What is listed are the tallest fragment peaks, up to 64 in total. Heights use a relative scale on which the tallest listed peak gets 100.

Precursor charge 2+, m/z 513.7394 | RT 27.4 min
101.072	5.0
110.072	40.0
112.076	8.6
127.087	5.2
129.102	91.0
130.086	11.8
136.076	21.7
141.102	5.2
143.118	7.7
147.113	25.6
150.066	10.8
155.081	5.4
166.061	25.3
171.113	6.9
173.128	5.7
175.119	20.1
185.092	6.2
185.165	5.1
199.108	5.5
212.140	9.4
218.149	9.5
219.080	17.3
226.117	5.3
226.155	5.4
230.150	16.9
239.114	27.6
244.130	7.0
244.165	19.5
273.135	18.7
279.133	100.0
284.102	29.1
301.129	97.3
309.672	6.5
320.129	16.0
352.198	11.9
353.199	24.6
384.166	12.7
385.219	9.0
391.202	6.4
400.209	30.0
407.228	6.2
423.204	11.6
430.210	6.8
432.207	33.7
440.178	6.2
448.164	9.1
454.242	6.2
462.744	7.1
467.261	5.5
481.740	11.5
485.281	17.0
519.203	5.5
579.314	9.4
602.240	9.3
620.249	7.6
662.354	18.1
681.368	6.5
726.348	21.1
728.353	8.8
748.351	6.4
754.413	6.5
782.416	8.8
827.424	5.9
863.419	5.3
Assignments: 279.13 = y2, 407.23 = y3, 579.31 = y5, 726.35 = y6, 432.21 = y7++, 301.13 = b2, 448.16 = b3, 519.20 = b4, 620.25 = b5, 748.35 = b6, 423.20 = b7++, 662.35 = y6-CH4SO, 400.21 = y7-CH4SO++, 384.17 = b3-CH4SO, 602.24 = b5-H2O, 273.14 = a2, 481.74 = p-CH4SO++, 320.13 = internal-M(+15.99)AT, 110.07 = immonium H, 136.08 = immonium Y
Rank 1: YHM(+15.99)ATKPY
ID confidence: near certain, 99%
PTMs: oxidation on M3; Elemental formula: C47H67N11O13S; Calculated monoisotopic mass: 1025.4641 Da; Explained intensity: 47%; Neutral mass: 1025.464 Da; Residues the ladder does not order: none

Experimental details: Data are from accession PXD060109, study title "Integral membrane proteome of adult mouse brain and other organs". Sample from Mus musculus. Sample conditions: genotype: wild type; material: skeletal muscle; extract: integral membrane fraction (carbonate-extracted); time: adult. Digestion was done with trypsin.